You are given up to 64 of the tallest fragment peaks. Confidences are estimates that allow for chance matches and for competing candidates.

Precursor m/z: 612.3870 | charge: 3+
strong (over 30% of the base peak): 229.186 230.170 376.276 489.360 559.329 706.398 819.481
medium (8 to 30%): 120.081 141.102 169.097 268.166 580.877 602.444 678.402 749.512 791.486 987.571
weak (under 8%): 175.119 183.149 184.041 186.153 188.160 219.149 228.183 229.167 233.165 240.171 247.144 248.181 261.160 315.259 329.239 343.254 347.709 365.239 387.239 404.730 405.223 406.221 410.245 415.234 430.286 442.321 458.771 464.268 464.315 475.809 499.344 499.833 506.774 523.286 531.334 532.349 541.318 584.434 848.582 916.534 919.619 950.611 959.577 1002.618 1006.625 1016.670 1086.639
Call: [TMT6plex]-LSEFIPAVFLLK[TMT6plex]
Certainty: 99%
Chemical formula: C85[13C]8H149N15[15N]2O20 | Precursor error: +1.0 ppm | Source protein: WASH complex subunit 5 (Washc5, A0A8I6AFP0) | Position in protein: 32-43 | Order taken from the database: none
Ions assigned:
mz,ion
376.276,y1
489.360,y2
602.444,y3
749.512,y4
848.582,y5
919.619,y6
1016.670,y7
343.254,b1
430.286,b2
559.329,b3
706.398,b4
819.481,b5
916.534,b6
987.571,b7
1086.639,b8
584.434,y3-18
541.318,b3-18
315.259,a1
531.334,a3
678.402,a4
791.486,a5
959.577,a7
141.102,internal-PA-28
169.097,internal-PA
219.149,internal-VF-28
233.165,internal-FI-28
247.144,internal-VF
261.160,internal-FI
268.166,internal-PAV
415.234,internal-PAVF
120.081,imm. F
230.170,intact tag

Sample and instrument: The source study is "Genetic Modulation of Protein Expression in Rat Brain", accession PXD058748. Organism(s): Rattus norvegicus. Conditions of this sample: material: whole brain. Proteins were cut into peptides with trypsin. Fragmentation: HCD; instrument: Orbitrap Fusion.